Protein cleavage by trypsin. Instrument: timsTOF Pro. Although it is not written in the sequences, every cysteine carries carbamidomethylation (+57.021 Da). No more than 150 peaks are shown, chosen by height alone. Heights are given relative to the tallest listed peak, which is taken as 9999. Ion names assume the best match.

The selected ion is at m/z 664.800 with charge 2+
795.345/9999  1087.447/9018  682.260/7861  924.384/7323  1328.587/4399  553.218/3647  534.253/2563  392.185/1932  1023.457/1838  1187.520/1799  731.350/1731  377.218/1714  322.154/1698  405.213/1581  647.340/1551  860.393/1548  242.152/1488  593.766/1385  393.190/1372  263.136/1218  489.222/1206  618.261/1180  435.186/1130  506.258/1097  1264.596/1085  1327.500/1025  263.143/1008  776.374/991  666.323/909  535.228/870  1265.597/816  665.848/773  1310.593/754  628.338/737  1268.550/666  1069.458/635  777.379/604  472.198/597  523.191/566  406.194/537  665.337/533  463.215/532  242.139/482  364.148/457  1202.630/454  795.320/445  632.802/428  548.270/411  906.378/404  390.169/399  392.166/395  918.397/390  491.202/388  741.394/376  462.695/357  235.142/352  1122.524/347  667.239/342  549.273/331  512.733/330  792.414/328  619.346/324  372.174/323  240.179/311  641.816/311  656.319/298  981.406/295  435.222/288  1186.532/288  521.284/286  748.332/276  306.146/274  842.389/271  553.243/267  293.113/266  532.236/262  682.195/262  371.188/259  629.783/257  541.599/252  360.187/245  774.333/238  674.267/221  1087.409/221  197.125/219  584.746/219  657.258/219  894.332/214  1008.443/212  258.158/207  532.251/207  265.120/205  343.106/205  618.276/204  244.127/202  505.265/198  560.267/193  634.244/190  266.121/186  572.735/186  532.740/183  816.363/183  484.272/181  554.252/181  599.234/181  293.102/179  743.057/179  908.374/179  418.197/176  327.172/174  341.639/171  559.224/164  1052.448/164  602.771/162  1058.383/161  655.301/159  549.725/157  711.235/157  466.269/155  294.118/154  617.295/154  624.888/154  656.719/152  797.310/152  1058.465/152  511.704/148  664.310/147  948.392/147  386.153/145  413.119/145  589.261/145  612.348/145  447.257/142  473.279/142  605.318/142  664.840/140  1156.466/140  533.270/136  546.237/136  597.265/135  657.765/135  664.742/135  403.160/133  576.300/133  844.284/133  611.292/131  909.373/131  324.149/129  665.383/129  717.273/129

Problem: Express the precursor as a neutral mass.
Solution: The m/z less the proton mass (1.00728), all multiplied by 2, is 1327.585 Da.

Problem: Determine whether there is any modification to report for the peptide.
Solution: Yes. To be listed: oxidation on M10.

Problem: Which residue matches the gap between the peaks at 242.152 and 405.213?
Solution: The difference is 163.061, which corresponds to tyrosine (Y), residue mass 163.063.

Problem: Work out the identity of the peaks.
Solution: 235.142 (int. VY-28) | 242.152 (b(3)) | 263.136 (int. VY) | 293.113 (int. YE) | 322.154 (y(2)) | 341.639 (y(5)^2+) | 372.174 (int. ELE) | 377.218 (a(4)) | 403.160 (int. LEC) | 405.213 (b(4)) | 406.194 (int. YEL) | 462.695 (y(7)^2+) | 463.215 (int. AVYE) | 489.222 (y(4)-64) | 505.265 (int. VYEL) | 506.258 (a(5)) | 534.253 (b(5)) | 535.228 (y(8)-18^2+) | 553.218 (y(4)) | 584.746 (y(9)-18^2+) | 593.766 (y(9)^2+) | 618.261 (y(5)-64) | 619.346 (a(6)) | 632.802 (precursor-64^2+) | 647.340 (b(6)) | 682.260 (y(5)) | 731.350 (y(6)-64) | 776.374 (b(7)) | 777.379 (b(7) iso1) | 795.345 (y(6)) | 860.393 (y(7)-64) | 906.378 (y(7)-18) | 918.397 (b(8)-18) | 924.384 (y(7)) | 1023.457 (y(8)-64) | 1069.458 (y(8)-18) | 1087.447 (y(8)) | 1122.524 (y(9)-64) | 1186.532 (y(9)) | 1328.587 (precursor)

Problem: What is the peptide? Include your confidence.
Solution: AAVYELECAM(ox)R
Probability correct: 99%
Close rivals: none in contention

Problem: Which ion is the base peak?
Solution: Peak at m/z 795.345, assigned y(6): the last 6 residues (LECAMR), charge 1+.